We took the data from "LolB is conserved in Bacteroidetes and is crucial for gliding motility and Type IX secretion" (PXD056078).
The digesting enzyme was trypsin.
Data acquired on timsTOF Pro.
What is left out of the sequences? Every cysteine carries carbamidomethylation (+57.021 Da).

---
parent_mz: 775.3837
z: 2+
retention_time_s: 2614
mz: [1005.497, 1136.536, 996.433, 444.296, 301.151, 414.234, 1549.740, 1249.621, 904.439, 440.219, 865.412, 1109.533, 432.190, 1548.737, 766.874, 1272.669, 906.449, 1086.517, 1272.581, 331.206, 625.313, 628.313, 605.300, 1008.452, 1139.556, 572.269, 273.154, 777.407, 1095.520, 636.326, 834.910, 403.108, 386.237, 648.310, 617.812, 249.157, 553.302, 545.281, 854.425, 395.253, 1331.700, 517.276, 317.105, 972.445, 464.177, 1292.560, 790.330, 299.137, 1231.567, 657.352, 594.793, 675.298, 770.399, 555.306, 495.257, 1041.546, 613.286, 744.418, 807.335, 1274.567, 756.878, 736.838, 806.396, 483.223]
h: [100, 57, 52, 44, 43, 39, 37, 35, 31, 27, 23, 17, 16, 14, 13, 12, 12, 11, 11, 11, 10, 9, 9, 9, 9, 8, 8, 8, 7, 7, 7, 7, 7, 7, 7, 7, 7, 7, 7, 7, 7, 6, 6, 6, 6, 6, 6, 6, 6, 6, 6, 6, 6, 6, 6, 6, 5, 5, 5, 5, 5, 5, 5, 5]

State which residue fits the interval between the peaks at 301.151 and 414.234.
The match is leucine or isoleucine (L/I): gap 113.083, residue mass 113.084.

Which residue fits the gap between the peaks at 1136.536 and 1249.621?
A residue mass of 113.084, that of leucine or isoleucine (L/I), matches the observed gap of 113.085.

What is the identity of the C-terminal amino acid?
Arginine (R)

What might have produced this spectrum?
SNVIMTCNWLVGR (confidence 99%)

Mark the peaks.
273.154	a3
301.151	b3
331.206	y3
414.234	b4
444.296	y4
545.281	b5
625.313	y10++
628.313	b6-H2O
744.418	y6
766.874	p-NH3++
904.439	y7
1005.497	y8
1136.536	y9
1249.621	y10
Another precursor seems to contribute: IYYLMNDDFINK, charge 2, m/z 774.88; its peaks: b3 440.219, b4 553.302, y7 865.412, y9 1109.533